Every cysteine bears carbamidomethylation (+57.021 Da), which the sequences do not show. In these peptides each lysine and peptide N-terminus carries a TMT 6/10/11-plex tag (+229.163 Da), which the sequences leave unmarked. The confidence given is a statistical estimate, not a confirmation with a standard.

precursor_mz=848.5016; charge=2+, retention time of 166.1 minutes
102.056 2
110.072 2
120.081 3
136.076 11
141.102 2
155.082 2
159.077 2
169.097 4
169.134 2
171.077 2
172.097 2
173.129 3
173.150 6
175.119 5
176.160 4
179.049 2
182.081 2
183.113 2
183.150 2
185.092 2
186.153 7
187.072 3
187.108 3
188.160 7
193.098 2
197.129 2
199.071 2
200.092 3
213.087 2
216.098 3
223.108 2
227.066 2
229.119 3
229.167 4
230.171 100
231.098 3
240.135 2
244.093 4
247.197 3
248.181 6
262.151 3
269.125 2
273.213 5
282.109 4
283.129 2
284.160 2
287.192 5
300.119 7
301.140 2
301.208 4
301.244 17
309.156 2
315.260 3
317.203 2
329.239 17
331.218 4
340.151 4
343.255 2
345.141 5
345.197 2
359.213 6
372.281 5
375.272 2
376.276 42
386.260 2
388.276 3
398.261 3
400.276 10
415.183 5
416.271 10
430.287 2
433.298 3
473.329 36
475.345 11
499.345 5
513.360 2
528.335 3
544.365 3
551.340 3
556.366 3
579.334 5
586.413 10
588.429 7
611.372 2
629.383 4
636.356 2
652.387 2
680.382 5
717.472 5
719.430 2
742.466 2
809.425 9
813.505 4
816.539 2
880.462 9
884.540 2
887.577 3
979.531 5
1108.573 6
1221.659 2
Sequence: VSYTEAVEIVK 99%
Modified residues: only the fixed ones
Chemical formula: C72[13C]8H132N14[15N]2O23
Theoretical neutral mass: 1694.9860 Da
Peak labels:
y1+	376.276
y2+	475.345
y3+	588.429
y4+	717.472
y5+	816.539
y6+	887.577
b1+	329.239
b2+	416.271
b3+	579.334
b4+	680.382
b5+	809.425
b6+	880.462
b7+	979.531
b8+	1108.573
b9+	1221.659
b2-H2O+	398.261
a1+	301.244
a2+	388.276
a3+	551.340
a4+	652.387
imm. E	102.056
imm. Y	136.076
intact tag	230.171

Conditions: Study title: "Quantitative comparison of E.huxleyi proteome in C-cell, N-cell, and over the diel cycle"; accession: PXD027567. Organism: Emiliania huxleyi. Quantitative TMT proteomics of whole-cell Emiliania huxleyi proteome over a 24 hour light/dark cycle, and comparing calcifying C-cells with non-calcifying N-cells. The design samples time points across the diel cycle. Digestion was done with trypsin. The spectra come from Q Exactive HF, and fragmentation was by HCD.